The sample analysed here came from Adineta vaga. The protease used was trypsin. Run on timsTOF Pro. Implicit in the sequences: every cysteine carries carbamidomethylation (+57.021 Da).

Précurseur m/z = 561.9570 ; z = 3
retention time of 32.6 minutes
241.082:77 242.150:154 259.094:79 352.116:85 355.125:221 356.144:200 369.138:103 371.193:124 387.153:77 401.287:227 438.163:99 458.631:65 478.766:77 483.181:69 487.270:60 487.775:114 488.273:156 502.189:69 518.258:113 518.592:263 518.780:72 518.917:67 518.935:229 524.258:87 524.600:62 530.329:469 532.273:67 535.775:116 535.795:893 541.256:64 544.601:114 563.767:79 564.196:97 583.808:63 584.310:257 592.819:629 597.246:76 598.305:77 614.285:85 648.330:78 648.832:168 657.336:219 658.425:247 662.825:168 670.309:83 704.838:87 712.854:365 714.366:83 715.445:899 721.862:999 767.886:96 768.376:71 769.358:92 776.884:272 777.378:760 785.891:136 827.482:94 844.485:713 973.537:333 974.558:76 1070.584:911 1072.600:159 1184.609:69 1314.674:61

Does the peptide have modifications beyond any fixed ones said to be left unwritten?
No, nothing to report.

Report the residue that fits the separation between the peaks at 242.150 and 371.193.
With a residue mass of 129.043, glutamate (E) matches the gap of 129.043.

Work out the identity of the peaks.
401.287: y3 | 530.329: y4 | 658.425: y5 | 715.445: y6 | 844.485: y7 | 973.537: y8 | 487.270: y8²⁺ | 1070.584: y9 | 535.795: y9²⁺ | 592.819: y10²⁺ | 657.336: y11²⁺ | 721.862: y12²⁺ | 785.891: y13²⁺ | 524.258: y13³⁺ | 242.150: b2 | 371.193: b3 | 614.285: b5 | 583.808: y10-H2O²⁺ | 584.310: y10-NH3²⁺ | 648.330: y11-H2O²⁺ | 648.832: y11-NH3²⁺ | 712.854: y12-H2O²⁺ | 776.884: y13-H2O²⁺ | 777.378: y13-NH3²⁺ | 597.246: b5-NH3 | 241.082: internal-EE-H2O | 259.094: internal-EE | 356.144: internal-PEE | 369.138: internal-QEE-H2O | 387.153: internal-QEE

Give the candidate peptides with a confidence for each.
- LQEENPEEGKELLR	almost certain